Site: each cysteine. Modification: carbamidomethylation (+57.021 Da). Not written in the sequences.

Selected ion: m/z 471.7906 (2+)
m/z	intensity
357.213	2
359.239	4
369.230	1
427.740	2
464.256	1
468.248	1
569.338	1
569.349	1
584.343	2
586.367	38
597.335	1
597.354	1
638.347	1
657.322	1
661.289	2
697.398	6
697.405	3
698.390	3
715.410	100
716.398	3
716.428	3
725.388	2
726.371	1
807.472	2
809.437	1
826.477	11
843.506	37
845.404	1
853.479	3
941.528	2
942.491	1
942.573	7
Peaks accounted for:
y6: 715.410
y5: 586.367
y7: 843.506
y7-NH3: 826.477
parent: 942.573
y6-H2O: 697.398
y3: 359.239
y6-NH3: 698.390
b3: 357.213
b5: 584.343
y5-NH3: 569.338
Ranked matches:
  VKENLIAR	99%
PTMs: none; Elemental formula: C41H75N13O12; Calculated monoisotopic mass: 941.5658 Da; Share of listed intensity explained: 86%; Backbone bonds with an ion: 4 of 7; Protein: Cytidylate kinase (cmk, A0A3M7LD92); Stretches of unproven order: N4-L5, I6-R8

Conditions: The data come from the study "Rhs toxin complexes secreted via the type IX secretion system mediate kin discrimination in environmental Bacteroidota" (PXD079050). The sample originates from Chryseobacterium nematophagum. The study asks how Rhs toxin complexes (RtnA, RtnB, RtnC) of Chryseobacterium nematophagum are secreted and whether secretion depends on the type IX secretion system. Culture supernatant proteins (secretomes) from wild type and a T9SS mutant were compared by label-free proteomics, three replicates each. Sample details: material: culture supernatant (secreted proteins); time: overnight culture; extract: TCA precipitation. The protease here was trypsin. Instrument used: timsTOF HT.